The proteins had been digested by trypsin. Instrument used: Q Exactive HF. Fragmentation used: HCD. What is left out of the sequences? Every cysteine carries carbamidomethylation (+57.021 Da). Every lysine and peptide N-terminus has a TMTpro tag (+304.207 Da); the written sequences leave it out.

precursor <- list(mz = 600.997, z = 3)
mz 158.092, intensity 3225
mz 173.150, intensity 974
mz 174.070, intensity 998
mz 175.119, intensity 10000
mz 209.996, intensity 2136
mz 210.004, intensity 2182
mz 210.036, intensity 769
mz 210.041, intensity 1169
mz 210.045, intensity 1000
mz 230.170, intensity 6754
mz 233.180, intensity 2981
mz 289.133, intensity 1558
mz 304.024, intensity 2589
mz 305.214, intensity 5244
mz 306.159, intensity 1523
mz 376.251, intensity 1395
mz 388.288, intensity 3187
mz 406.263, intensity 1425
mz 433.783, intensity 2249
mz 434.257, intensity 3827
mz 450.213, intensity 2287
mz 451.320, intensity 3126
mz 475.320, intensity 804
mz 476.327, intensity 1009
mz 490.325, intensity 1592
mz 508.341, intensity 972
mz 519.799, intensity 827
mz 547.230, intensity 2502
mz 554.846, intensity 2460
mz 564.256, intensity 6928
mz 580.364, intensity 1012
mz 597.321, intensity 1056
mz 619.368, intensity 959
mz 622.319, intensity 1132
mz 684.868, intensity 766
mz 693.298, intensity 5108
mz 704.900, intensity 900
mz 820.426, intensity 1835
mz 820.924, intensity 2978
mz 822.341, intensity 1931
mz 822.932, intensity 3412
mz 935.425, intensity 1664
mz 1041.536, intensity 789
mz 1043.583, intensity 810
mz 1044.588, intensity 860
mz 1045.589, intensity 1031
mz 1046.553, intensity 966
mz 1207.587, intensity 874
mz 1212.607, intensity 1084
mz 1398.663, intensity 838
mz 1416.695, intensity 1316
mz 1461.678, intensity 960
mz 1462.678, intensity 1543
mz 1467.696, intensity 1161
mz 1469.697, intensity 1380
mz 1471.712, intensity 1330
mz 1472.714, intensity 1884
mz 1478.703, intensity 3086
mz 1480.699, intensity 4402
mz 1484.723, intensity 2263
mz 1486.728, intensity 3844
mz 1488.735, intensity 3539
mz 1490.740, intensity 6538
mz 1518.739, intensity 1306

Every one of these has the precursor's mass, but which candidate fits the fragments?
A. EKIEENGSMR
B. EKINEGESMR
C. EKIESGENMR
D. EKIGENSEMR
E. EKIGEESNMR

A fits best. Matches (b and y ions) = 13 for A, 8 for B, 9 for C, 7 for D and 7 for E.

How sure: confident, 99%
Marked peaks: {"y1": 175.12, "y5": 564.26, "tag ion": 305.21, "y6": 693.30, "b1": 434.26, "y1-NH3": 158.09, "y5-NH3": 547.23, "b4²⁺": 554.85, "y4": 450.21, "b2²⁺": 433.78, "y7": 822.34, "y8": 935.43, "b3²⁺": 490.33, "y2-NH3": 289.13, "y2": 306.16, "a1": 406.26, "b5²⁺": 619.37, "b7²⁺": 704.90}